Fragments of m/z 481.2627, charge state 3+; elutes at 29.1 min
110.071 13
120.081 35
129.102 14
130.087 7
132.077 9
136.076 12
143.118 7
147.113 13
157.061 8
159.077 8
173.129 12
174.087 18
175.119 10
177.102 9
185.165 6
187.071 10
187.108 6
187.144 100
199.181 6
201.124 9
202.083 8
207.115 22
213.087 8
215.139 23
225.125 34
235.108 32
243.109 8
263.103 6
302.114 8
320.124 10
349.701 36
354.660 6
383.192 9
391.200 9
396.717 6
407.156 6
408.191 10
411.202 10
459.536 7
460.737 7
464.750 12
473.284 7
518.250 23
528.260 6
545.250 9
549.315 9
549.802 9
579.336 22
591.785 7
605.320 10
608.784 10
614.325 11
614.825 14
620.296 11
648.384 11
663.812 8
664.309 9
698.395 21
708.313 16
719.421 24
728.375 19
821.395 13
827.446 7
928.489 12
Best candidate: TIEGITVTVHM(ox)PK (99%)
Modified residues: oxidation on M11; Chemical formula: C63H108N16O20S; Monoisotopic mass: 1440.7647 Da; Error: +1.1 ppm; Intensity explained: 33%; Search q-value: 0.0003; Protein: AP-3 complex subunit mu-1 (AP3M1, Q9Y2T2); Measured neutral mass: 1440.766 Da; Order not fixed by the main ion series: T1-I2, G4-I5, T8-V9, M11-P12
Assignments:
imm. H: 110.071
y_1-H2O: 129.102
y_1-NH3: 130.087
y_1: 147.113
a_2: 187.144
b_2: 215.139
b_4-H2O: 383.192
y_3: 391.200
y_8++: 464.750
y_4: 528.260
y_10++: 549.802
y_11-H2O++: 605.320
y_11++: 614.325
y_11++ M+1: 614.825
y_6: 728.375
y_7: 827.446
y_8: 928.489
Likely also present: NSGFDVLYHNM(ox)K (3+, m/z 480.89): b_2 202.083, y_3 408.191, y_4 545.250, y_5 708.313, y_6 821.395

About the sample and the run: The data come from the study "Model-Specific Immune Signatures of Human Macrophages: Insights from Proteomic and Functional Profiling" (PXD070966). Organism of origin: Homo sapiens. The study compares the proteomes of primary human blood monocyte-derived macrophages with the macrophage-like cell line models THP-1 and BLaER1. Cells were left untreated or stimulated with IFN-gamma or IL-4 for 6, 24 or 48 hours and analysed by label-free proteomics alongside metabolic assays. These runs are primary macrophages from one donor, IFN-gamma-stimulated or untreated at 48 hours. Experimental condition: material: PBMC-derived macrophages; treatment: untreated; time: 48 h; medium: RPMI-1640 with 5% human serum and M-CSF. Cleaved with trypsin. Note that the data were acquired on Orbitrap Exploris 480 with HCD fragmentation.